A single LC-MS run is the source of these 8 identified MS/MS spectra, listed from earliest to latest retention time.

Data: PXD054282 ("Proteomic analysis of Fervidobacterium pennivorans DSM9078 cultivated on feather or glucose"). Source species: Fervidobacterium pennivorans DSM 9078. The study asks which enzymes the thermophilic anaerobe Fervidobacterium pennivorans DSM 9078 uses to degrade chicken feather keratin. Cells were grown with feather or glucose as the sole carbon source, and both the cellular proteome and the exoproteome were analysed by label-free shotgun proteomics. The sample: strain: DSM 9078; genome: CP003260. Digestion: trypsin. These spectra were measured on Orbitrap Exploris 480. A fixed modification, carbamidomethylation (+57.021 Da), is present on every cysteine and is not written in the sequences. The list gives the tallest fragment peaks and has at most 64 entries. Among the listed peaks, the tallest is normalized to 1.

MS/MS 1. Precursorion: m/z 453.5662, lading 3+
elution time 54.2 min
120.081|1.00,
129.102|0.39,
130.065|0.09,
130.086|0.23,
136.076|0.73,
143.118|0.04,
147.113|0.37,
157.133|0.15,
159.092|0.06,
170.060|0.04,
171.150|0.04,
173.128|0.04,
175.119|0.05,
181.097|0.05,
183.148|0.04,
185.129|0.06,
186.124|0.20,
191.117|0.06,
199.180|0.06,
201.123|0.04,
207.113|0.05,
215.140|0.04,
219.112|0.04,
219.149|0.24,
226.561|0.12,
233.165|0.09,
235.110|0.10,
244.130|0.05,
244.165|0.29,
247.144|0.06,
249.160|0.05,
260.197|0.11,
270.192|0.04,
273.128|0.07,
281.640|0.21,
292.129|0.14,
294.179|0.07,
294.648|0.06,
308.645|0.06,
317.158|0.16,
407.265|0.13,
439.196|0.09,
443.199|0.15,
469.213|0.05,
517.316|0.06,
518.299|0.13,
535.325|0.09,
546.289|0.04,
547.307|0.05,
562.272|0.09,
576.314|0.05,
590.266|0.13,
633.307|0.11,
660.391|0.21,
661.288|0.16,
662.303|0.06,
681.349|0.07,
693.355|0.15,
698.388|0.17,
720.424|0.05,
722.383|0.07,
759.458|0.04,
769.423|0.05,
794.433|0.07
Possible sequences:
* GNRDFAYQFIK	99%
Peak labels: 120.081 is imm. F | 129.102 is y1-H2O | 130.086 is y1-NH3 | 136.076 is imm. Y | 147.113 is y1 | 191.117 is FA-CO internal | 207.113 is AY-CO internal | 219.112 is FA internal | 235.110 is AY internal | 260.197 is y2 | 292.129 is YQ internal | 407.265 is y3 | 439.196 is YQF internal | 443.199 is b4 | 517.316 is y4-H2O | 518.299 is y4-NH3 | 535.325 is y4 | 562.272 is a5 | 590.266 is b5 | 698.388 is y5 | 769.423 is y6

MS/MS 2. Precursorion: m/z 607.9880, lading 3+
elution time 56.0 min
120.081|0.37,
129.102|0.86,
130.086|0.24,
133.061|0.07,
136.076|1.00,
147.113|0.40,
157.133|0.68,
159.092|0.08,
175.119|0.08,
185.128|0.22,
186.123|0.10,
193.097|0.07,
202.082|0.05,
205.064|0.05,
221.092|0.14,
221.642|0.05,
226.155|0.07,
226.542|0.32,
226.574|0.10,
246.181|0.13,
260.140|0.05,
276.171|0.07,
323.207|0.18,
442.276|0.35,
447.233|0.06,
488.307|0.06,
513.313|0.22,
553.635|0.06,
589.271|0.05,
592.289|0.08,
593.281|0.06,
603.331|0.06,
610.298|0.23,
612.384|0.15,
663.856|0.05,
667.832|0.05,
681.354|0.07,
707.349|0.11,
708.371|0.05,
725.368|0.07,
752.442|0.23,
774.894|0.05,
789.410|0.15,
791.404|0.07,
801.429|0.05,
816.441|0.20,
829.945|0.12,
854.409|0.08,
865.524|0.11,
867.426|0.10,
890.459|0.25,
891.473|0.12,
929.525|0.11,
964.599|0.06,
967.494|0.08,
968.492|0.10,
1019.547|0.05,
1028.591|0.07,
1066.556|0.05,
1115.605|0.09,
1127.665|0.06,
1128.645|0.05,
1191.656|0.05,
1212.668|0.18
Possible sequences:
* YGFKNPPKTWDELVK	99%
Peak labels: 120.081 is imm. F | 129.102 is y1-H2O | 130.086 is y1-NH3 | 136.076 is imm. Y | 147.113 is y1 | 159.092 is imm. W | 193.097 is a2 | 221.092 is b2 | 226.155 is PK internal | 246.181 is y2 | 276.171 is FK internal | 323.207 is PPK internal | 447.233 is GFKN internal | 488.307 is y4 | 553.635 is y14+++ | 592.289 is b5-H2O | 603.331 is y5 | 610.298 is b5 | 663.856 is y11++ | 667.832 is b11++ | 707.349 is b6 | 789.410 is y6 | 801.429 is y13++ | 829.945 is y14++ | 890.459 is y7 | 1115.605 is y9 | 1212.668 is y10
Further peaks fit a co-eluting peptide: AIEEGKYVIGM(ox)VAPAVR/3 at m/z 607.00, with 175.119 is y1 | 185.128 is b2 | 442.276 is y4 | 513.313 is y5 | 612.384 is y6 | 816.441 is y8 | 929.525 is y9 | 1028.591 is y10 | 1191.656 is y11

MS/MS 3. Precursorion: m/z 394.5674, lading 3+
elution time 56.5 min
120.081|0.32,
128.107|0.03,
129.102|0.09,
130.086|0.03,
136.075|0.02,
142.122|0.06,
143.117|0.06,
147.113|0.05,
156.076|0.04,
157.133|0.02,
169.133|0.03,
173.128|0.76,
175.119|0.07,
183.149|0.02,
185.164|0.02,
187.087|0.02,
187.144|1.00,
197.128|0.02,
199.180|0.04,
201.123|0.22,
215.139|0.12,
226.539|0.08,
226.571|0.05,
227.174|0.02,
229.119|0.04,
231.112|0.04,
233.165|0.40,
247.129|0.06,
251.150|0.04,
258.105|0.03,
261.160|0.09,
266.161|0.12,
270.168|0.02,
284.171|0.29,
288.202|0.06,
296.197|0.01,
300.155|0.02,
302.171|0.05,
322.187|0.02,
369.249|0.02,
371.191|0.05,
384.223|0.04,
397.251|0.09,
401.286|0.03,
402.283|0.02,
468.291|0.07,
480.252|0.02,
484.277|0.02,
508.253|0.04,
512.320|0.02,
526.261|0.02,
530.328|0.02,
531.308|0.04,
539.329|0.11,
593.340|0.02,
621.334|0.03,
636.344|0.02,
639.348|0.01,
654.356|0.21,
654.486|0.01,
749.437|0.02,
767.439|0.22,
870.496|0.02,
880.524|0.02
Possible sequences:
* TISIIDAAIHK	99%
Peak labels: 129.102 is y1-H2O | 130.086 is y1-NH3 | 147.113 is y1 | 173.128 is IS-CO internal | 187.144 is a2 | 197.128 is b2-H2O | 199.180 is II-CO internal | 201.123 is IS internal | 215.139 is b2 | 227.174 is II internal | 229.119 is ID internal | 251.150 is IH internal | 266.161 is y2-H2O | 270.168 is y5++ | 284.171 is y2 | 300.155 is IDA internal | 302.171 is b3 | 322.187 is AIH internal | 371.191 is IDAA internal | 384.223 is y7++ | 397.251 is y3 | 468.291 is y4 | 484.277 is y9++ | 539.329 is y5 | 636.344 is y6-H2O | 654.356 is y6 | 767.439 is y7 | 880.524 is y8

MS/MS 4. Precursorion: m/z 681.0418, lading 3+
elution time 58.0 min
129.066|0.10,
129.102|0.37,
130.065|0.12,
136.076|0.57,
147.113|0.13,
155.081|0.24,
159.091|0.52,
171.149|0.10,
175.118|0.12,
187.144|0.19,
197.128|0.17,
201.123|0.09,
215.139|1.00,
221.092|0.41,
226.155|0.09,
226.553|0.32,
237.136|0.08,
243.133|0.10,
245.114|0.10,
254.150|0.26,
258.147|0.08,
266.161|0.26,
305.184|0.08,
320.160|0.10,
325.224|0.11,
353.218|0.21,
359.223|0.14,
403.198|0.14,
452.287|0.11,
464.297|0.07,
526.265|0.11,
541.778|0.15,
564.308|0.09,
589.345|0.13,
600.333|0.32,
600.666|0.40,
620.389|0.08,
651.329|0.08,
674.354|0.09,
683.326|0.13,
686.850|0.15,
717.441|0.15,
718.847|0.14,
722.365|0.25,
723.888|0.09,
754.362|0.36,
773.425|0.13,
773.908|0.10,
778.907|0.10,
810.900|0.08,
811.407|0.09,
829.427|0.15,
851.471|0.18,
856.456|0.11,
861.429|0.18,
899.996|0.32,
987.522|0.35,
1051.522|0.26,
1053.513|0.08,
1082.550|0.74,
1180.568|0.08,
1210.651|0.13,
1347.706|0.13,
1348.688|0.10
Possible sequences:
* EIPGVVVHKPEGAFYLSAK	99%
Peak labels: 129.102 is y1-H2O | 136.076 is imm. Y | 147.113 is y1 | 201.123 is y2-NH3 | 215.139 is a2 | 243.133 is b2 | 254.150 is PGV internal | 305.184 is y3 | 353.218 is PGVV internal | 452.287 is PGVVV internal | 464.297 is VVHK internal | 541.778 is y10++ | 564.308 is y5-NH3 | 589.345 is PGVVVH internal | 600.333 is y17+++ | 600.666 is y17+++ iso1 | 674.354 is y12++ | 723.888 is y13++ | 773.425 is y14++ | 851.471 is y16++ | 856.456 is y8 | 899.996 is y17++ | 1082.550 is y10 | 1210.651 is y11 | 1347.706 is y12

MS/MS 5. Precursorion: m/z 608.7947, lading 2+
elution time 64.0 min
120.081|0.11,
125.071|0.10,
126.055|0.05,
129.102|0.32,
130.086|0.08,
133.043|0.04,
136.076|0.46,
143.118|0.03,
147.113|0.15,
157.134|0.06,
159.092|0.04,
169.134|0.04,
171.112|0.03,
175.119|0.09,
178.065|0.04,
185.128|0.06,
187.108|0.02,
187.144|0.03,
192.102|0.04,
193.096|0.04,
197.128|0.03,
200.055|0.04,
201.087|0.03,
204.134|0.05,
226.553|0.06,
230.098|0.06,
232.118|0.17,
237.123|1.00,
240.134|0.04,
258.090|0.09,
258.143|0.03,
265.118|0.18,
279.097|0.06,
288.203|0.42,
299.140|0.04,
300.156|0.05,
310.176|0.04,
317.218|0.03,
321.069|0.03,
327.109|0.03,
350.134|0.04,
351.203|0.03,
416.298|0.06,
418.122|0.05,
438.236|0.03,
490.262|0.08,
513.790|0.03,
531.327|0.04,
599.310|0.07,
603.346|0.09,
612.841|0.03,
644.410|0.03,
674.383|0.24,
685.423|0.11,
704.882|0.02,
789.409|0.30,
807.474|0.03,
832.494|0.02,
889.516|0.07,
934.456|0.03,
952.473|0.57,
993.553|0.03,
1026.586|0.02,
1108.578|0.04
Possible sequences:
* TYYDALSDIR	99%
Peak labels: 136.076 is imm. Y | 157.134 is AL-CO internal | 175.119 is y1 | 185.128 is AL internal | 237.123 is a2 | 265.118 is b2 | 279.097 is YD internal | 288.203 is y2 | 300.156 is DAL internal | 350.134 is YDA internal | 490.262 is y4 | 603.346 is y5 | 674.383 is y6 | 789.409 is y7 | 934.456 is y8-H2O | 952.473 is y8

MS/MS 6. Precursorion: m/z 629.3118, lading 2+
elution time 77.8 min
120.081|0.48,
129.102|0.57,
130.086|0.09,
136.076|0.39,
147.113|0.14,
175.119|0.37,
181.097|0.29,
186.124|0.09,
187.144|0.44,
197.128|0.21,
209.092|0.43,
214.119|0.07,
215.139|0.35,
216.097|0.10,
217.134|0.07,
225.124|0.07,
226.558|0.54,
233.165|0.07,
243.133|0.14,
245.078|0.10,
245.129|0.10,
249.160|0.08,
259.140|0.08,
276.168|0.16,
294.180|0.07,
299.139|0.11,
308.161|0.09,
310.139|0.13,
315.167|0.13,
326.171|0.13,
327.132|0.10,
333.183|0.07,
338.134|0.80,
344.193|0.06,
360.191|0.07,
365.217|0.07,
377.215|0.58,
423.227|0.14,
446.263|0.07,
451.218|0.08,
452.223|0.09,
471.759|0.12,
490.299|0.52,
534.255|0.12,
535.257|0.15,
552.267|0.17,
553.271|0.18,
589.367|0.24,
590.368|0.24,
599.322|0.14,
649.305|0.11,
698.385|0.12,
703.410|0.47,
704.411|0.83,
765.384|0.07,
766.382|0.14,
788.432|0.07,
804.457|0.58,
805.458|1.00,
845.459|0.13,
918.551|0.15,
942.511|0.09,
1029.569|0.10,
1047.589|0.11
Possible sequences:
* EDAPFVAYAFK	90%
Peak labels: 120.081 is imm. F | 129.102 is y1-H2O | 130.086 is y1-NH3 | 136.076 is imm. Y | 147.113 is y1 | 245.078 is b2 | 294.180 is y2 | 365.217 is y3 | 423.227 is y7++ | 471.759 is y8++ | 599.322 is y5 | 698.385 is y6 | 845.459 is y7 | 942.511 is y8

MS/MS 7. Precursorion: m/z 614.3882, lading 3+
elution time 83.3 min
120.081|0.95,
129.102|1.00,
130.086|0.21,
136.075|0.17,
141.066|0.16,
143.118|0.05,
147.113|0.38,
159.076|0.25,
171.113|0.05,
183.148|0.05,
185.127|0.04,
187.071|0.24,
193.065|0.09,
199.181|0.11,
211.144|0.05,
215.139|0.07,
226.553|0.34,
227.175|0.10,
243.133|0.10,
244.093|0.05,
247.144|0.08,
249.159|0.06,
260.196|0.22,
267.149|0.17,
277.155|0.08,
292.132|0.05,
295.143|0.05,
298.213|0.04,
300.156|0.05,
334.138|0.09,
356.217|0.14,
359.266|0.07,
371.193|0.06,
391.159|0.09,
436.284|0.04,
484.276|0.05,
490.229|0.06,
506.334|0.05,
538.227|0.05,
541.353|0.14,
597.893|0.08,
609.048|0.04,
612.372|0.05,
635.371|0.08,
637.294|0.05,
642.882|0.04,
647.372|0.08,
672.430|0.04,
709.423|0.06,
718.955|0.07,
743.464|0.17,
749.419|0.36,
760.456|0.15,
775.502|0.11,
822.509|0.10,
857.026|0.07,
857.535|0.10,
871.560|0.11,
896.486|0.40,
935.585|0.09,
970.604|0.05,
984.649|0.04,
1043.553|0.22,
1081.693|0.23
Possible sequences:
* KYLLELPLKADIALIK	99%
Peak labels: 129.102 is y1-H2O | 130.086 is y1-NH3 | 136.075 is imm. Y | 147.113 is y1 | 260.196 is y2 | 298.213 is IAL internal | 300.156 is ADI internal | 356.217 is LLE internal | 371.193 is ADIA internal | 436.284 is y8++ | 541.353 is y10++ | 597.893 is y11++ | 642.882 is b11++ | 647.372 is b5 | 672.430 is y6 | 718.955 is y13++ | 743.464 is y7 | 760.456 is b6 | 775.502 is y14++ | 857.026 is y15++ | 857.535 is y15++ iso1 | 871.560 is y8 | 970.604 is b8 | 984.649 is y9 | 1081.693 is y10
Further peaks fit a co-eluting peptide: GEFFNEFVIK/2 at m/z 615.31, with 187.071 is b2 | 334.138 is b3 | 359.266 is y3 | 506.334 is y4 | 635.371 is y5 | 749.419 is y6 | 896.486 is y7 | 1043.553 is y8

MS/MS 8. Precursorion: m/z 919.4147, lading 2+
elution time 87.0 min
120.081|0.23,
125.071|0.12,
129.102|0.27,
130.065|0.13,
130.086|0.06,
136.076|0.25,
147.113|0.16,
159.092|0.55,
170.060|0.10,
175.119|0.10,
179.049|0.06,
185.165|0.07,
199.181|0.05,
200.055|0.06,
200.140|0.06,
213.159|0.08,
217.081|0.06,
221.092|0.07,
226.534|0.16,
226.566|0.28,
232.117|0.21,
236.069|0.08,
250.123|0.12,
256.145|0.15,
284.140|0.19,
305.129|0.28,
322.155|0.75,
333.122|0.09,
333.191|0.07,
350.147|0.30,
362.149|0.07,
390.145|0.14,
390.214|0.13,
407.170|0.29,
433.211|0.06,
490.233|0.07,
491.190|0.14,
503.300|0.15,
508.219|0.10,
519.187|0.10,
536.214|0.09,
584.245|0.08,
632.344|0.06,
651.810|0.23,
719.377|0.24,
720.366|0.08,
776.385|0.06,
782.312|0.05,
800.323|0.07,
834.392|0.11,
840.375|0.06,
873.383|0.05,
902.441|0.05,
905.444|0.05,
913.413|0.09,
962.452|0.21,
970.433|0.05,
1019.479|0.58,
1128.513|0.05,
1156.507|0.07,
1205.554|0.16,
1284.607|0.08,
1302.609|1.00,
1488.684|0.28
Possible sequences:
* WYGEPWGGADSELGWK	99%
Peak labels: 129.102 is y1-H2O | 130.086 is y1-NH3 | 136.076 is imm. Y | 147.113 is y1 | 159.092 is imm. W | 217.081 is SE internal | 221.092 is YG internal | 256.145 is PW-CO internal | 284.140 is PW internal | 322.155 is a2 | 333.191 is y2 | 350.147 is b2 | 390.214 is y3 | 407.170 is b3 | 503.300 is y4 | 508.219 is a4 | 536.214 is b4 | 584.245 is PWGGAD internal | 632.344 is y5 | 651.810 is y12++ | 719.377 is y6 | 834.392 is y7 | 905.444 is y8 | 962.452 is y9 | 1019.479 is y10 | 1205.554 is y11 | 1284.607 is y12-H2O | 1302.609 is y12 | 1488.684 is y14